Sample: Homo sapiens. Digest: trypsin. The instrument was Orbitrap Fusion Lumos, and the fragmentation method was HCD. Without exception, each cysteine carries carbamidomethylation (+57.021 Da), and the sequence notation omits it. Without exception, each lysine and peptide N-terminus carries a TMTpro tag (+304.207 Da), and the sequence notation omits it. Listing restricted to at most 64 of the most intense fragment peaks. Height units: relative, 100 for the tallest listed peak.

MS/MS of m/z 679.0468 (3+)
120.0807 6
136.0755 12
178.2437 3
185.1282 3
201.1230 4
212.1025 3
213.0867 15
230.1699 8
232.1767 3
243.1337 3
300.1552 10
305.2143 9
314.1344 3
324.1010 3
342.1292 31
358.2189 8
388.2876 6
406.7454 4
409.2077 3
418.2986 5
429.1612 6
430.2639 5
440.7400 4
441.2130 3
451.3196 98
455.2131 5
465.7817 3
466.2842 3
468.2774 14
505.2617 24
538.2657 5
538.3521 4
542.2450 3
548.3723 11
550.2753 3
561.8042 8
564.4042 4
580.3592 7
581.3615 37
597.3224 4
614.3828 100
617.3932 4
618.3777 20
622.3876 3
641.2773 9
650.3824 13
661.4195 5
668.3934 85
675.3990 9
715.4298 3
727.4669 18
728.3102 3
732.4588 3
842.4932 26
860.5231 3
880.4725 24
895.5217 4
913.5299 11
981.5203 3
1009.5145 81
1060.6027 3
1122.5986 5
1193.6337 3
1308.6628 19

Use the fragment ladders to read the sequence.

Neutral precursor mass: 2034.119 Da, from m/z 679.0468 at charge 3+.

The y series is read from the C-terminus and starts from water plus a proton (19.018):
y1 451.3196: +432.3018 = K(+304.21)
y2 614.3828: +163.0632 = Y
y3 727.4669: +113.0841 = L/I
y4 842.4932: +115.0263 = D
y5 913.5299: +71.0367 = A
Going from the last y ion to the whole peptide (MH+): 1121.60 = a stretch of undetermined residues

b series, N-terminal end first, starting from the mass of a proton (1.007):
b1 468.2774: +467.2701 = Y with the terminal +304.21
b2 581.3615: +113.0841 = L/I
b3 668.3934: +87.0319 = S
b5 880.4725: +212.0791 = a gap (could be D + P, in either order)
b6 1009.5145: +129.0420 = a mass that would fit E
b7 1122.5986: +113.0841 = L/I
b8 1193.6337: +71.0351 = A
b9 1308.6628: +115.0291 = D
From the last b ion to the whole peptide (MH+, less water): 708.45 = a stretch of undetermined residues

Reading, N- to C-terminus: YLS[212.0791 Da][129.0420 Da]LADLYK (unresolved stretches are given as masses). Leu and Ile weigh the same, so both are written L.

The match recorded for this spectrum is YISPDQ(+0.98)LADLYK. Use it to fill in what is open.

- PD: calculated 212.080, observed 212.0791
- Q(+0.98): calculated 129.043, observed 129.0420
Total: 2034.117 Da calculated, 2034.119 Da from the precursor.

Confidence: 99%
Interpreted peaks: 614.3828 (y2); 451.3196 (y1); 668.3934 (b3); 1009.5145 (b6); 581.3615 (b2); 342.1292 (PDQ(+0.98) internal); 842.4932 (y4); 880.4725 (b5); 1308.6628 (b9); 727.4669 (y3); 213.0867 (PD internal); 468.2774 (b1); 650.3824 (b3-H2O); 136.0755 (imm Y); 913.5299 (y5); 300.1552 (LAD internal); 305.2143 (cleaved tag); 641.2773 (PDQ(+0.98)LAD internal); 429.1612 (SPDQ(+0.98) internal); 455.2131 (PDQ(+0.98)L internal); 1122.5986 (b7); 201.1230 (IS internal); 895.5217 (y5-H2O); 981.5203 (a6); 243.1337 (Q(+0.98)L internal); 185.1282 (LA internal); 1193.6337 (b8)